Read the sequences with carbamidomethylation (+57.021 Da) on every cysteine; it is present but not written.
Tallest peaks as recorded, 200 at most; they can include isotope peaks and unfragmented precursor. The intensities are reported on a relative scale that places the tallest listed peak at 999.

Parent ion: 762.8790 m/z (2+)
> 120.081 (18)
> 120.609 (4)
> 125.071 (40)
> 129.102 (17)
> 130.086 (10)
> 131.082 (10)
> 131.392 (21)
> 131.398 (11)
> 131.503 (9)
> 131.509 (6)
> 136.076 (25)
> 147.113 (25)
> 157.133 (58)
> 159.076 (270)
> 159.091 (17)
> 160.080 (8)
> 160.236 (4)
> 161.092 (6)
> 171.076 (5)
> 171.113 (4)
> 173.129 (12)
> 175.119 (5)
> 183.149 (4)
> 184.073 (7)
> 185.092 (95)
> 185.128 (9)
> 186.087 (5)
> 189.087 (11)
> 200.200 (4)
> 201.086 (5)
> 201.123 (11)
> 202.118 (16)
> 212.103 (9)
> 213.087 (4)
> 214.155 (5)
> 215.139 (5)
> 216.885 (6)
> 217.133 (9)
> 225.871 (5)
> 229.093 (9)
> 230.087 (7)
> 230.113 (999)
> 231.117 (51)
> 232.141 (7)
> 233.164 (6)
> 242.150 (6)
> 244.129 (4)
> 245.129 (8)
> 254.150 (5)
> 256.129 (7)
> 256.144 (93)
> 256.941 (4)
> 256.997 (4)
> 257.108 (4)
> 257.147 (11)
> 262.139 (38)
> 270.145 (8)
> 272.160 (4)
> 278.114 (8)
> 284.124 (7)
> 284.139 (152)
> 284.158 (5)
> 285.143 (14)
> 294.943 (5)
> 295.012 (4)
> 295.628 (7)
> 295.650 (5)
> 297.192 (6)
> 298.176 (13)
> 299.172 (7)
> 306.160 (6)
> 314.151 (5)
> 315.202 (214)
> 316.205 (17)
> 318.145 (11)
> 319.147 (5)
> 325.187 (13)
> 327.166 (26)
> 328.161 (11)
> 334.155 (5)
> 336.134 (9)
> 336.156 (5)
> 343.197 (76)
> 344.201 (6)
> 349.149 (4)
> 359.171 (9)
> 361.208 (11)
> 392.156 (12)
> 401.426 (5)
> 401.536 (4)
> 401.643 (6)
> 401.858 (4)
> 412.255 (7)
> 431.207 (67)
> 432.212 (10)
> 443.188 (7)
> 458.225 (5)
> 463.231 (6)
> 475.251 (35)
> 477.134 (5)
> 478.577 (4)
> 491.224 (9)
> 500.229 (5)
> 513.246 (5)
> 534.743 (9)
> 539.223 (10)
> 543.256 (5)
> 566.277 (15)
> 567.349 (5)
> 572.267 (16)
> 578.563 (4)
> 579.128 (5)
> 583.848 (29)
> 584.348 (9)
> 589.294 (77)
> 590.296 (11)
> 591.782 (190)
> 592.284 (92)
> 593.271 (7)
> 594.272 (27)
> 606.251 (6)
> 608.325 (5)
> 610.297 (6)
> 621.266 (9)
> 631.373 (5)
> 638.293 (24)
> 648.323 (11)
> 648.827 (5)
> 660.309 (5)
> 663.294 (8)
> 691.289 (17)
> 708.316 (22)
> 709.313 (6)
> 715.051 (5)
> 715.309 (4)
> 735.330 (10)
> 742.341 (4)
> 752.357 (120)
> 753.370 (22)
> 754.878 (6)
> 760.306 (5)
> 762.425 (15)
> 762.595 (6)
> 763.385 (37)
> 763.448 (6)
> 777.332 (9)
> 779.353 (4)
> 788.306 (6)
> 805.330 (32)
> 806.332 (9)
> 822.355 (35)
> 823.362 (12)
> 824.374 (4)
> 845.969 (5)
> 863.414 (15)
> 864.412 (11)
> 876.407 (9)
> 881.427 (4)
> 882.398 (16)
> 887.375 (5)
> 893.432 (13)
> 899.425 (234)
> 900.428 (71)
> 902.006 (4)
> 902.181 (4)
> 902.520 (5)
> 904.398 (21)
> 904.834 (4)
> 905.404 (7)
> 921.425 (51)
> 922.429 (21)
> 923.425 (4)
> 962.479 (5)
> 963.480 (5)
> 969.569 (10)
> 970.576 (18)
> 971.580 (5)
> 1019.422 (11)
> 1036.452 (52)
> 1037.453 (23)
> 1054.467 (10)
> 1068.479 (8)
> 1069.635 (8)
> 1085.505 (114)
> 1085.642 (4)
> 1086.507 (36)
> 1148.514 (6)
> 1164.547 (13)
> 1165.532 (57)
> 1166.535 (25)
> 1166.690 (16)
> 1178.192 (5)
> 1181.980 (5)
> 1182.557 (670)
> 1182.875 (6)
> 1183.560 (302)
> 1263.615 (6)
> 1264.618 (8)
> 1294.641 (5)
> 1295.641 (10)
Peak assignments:
| m/z | ion |
|---|---|
| 147.11 | y1 |
| 262.14 | y2 |
| 361.21 | y3 |
| 475.25 | y4 |
| 589.29 | y5 |
| 752.36 | y6 |
| 899.43 | y7 |
| 1085.51 | y8 |
| 543.26 | y8++ |
| 1182.56 | y9 |
| 591.78 | y9++ |
| 1295.64 | y10 |
| 648.32 | y10++ |
| 159.08 | b2 |
| 230.11 | b3 |
| 343.20 | b4 |
| 1164.55 | b10 |
| 1263.62 | b11 |
| 129.10 | y1-H2O |
| 130.09 | y1-NH3 |
| 244.13 | y2-H2O |
| 458.23 | y4-NH3 |
| 572.27 | y5-NH3 |
| 735.33 | y6-NH3 |
| 882.40 | y7-NH3 |
| 1068.48 | y8-NH3 |
| 534.74 | y8-NH3++ |
| 1165.53 | y9-NH3 |
| 212.10 | b3-H2O |
| 325.19 | b4-H2O |
| 608.33 | b6-H2O |
| 131.08 | a2 |
| 202.12 | a3 |
| 315.20 | a4 |
| 157.13 | int. AI-CO |
| 185.13 | int. AI |
| 229.09 | int. NN |
| 242.15 | int. GAI |
| 256.14 | int. PW-CO |
| 278.11 | int. YN |
| 284.14 | int. PW |
| 306.16 | int. WF-CO |
| 328.16 | int. NNV |
| 334.16 | int. WF |
| 392.16 | int. YNN |
| 431.21 | int. PWF |
| 443.19 | int. NNVD |
| 491.22 | int. YNNV |
| 539.22 | int. FYNN |
| 594.27 | int. PWFY |
| 708.32 | int. PWFYN |
| 822.36 | int. PWFYNN |
| 120.08 | imm F |
| 136.08 | imm Y |
| 159.09 | imm W |
| 160.08 | b2 13C |
| 231.12 | b3 13C |
| 285.14 | int. PW 13C |
| 316.21 | a4 13C |
| 344.20 | b4 13C |
| 432.21 | int. PWF 13C |
| 590.30 | y5 13C |
| 592.28 | y9++ 13C |
| 648.83 | y10++ 13C |
| 823.36 | int. PWFYNN 13C |
| 900.43 | y7 13C |
| 1086.51 | y8 13C |
| 1166.54 | y9-NH3 13C |
| 1183.56 | y9 13C |
| 1264.62 | b11 13C |
Suggested sequence: TGAIPWFYNNVDK
Reliability: confident, 99%
Mods: none
Chemical formula: C72H101N17O20
Calculated monoisotopic mass: 1523.7409 Da
Bonds covered: 11 of 12
Taxon: Phaffia rhodozyma
Observed mass: 1523.743 Da

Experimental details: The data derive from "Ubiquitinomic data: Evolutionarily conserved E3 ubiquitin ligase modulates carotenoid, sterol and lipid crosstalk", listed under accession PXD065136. Source species: Phaffia rhodozyma. The study asks how the E3 ubiquitin ligase PTR1 regulates carotenoid, sterol and lipid metabolism in the astaxanthin-producing yeast Xanthophyllomyces dendrorhous. Ubiquitinated peptides from wild-type strain CBS 6938 cells were compared with those from a PTR1-disrupted mutant. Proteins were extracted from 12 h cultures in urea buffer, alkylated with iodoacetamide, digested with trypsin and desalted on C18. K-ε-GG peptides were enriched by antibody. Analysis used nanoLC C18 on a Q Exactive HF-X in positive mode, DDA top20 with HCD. Recorded for this sample: strain: CBS 6938; material: cells; time: 12 h culture; extract: K-ε-GG ubiquitin remnant peptide enrichment. Protein cleavage by trypsin. Instrument: Q Exactive HF-X (fragmentation by HCD).